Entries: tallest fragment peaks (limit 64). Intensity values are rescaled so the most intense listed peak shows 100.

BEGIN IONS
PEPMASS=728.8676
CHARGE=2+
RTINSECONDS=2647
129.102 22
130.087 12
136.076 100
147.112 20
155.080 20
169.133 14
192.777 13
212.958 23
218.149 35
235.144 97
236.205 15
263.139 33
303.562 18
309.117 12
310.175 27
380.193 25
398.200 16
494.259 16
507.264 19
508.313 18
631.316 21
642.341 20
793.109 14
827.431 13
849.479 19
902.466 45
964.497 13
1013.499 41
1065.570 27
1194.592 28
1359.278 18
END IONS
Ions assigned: 147.112 y1, 310.175 y2, 508.313 y4, 849.479 y7, 964.497 y8, 1065.570 y9, 1194.592 y10, 263.139 b2, 129.102 y1-H2O, 130.087 y1-NH3, 235.144 a2, 136.076 imm(Y)
Ranked matches:
#1 VYETDNNIVVYK (99%)
Modifications: none; Precursor mass error: -2.7 ppm; Matched intensity: 51%; Measured neutral mass: 1455.721 Da

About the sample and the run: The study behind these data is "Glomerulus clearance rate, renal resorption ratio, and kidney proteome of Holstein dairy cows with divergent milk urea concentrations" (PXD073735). Material from Bos taurus was analysed. The sample: strain: German Holstein; material: kidney cortex and medulla; medium: total mixed ration, 15% crude protein. The protease here was trypsin. The measurements were made on Q Exactive HF.